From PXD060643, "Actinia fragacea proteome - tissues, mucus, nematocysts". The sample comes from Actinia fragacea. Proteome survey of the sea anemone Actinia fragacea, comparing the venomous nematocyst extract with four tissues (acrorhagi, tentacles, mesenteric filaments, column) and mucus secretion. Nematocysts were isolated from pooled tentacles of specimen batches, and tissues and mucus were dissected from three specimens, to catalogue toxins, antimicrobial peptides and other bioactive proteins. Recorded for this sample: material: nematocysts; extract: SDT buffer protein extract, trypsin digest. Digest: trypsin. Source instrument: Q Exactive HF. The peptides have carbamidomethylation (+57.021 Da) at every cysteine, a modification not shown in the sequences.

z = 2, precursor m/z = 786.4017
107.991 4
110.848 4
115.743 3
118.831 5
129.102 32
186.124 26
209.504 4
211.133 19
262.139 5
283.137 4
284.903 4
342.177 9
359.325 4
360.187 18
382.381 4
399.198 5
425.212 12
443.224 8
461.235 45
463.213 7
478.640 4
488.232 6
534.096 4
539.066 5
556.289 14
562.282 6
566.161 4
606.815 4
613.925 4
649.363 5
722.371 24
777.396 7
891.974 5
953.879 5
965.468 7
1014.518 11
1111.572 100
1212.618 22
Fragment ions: 262.139: y(2) +DK; 463.213: y(5) +GGS; 562.282: y(6) +V; 1014.518: y(11); 1111.572: y(12) +P; 556.289: y(12) 2+; 1212.618: y(13) +T; 606.815: y(13) 2+; 360.187: b(4); 461.235: b(5) +T; 129.102: y(1)-H2O; 342.177: b(4)-H2O; 443.224: b(5)-H2O; 777.396: parent-H2O 2+; 186.124: GK internal; 283.137: PAN internal
Rank 1: SSGKTPPANAVVGGSDK
Chance of being right: 0.90
Mods: none | Molecular formula: C65H110N20O25 | Monoisotopic mass: 1570.7951 Da | Precursor mass error: -4.0 ppm | Explained intensity: 69% | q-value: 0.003 | Source protein: Natterin-4-like (LOC116306141, A0A6P8IY19) | Position in protein: 107-123 | Neutral mass: 1570.789 Da | Order taken from the database: S1-K4, P7-V11, G13-S15, D16-K17